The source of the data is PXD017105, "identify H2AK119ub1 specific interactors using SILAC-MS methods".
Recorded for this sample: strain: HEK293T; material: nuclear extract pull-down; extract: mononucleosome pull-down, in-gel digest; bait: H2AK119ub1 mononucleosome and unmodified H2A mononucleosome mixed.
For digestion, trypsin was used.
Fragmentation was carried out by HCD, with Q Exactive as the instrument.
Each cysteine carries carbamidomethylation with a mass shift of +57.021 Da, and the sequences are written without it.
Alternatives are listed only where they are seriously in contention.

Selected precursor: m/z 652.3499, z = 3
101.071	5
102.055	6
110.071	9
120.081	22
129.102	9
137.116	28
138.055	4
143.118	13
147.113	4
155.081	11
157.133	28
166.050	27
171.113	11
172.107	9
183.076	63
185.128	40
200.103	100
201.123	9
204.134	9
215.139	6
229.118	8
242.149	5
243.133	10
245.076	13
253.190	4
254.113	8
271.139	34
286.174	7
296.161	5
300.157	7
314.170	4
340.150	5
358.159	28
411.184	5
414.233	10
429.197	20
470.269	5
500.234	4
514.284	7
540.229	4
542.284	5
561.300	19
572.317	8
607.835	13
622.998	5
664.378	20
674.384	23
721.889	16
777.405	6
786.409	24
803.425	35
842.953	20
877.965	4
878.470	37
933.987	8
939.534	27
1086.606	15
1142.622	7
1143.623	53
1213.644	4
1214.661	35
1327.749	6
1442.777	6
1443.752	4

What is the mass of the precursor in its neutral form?
First m/z − 1.00728, then × 3: 1954.028 Da.

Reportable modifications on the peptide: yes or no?
Yes, the peptide has a heavy SILAC label on K11 and a heavy SILAC label on R17.

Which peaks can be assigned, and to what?
y1 +R(+10) 185.128, y2 +T 286.174, y3 +Q 414.233, y4 +F 561.300, y5 +L 674.384, y6 +E 803.425, y7 +K(+8) 939.534, y7++ 470.269, y8 +F 1086.606, y9 +G 1143.623, y9++ 572.317, y10 +A 1214.661, y10++ 607.835, y11 +L 1327.749, y11++ 664.378, y12 +D 1442.777, y12++ 721.889, y13++ +E 786.409, y14++ +L 842.953, y15++ +A 878.470, b2 +AQ 200.103, b3 +A 271.139, y13-H2O++ 777.405, y16-NH3++ 933.987, b2-NH3 183.076, b3-NH3 254.113, a2 172.107, int. DL-CO 201.123, int. LE-CO 215.139, int. DL 229.118, int. LAG 242.149, int. LE 243.133, int. ED 245.076, int. ALE-H2O 296.161, int. DLA 300.157, int. ALE 314.170, int. LED-H2O 340.150, int. LED 358.159, int. ALED 429.197, imm. Q 101.071, imm. E 102.055, imm. F 120.081

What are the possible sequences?
#1 AQALEDLAGFK(+8)ELFQTR(+10) (confidence 0.99)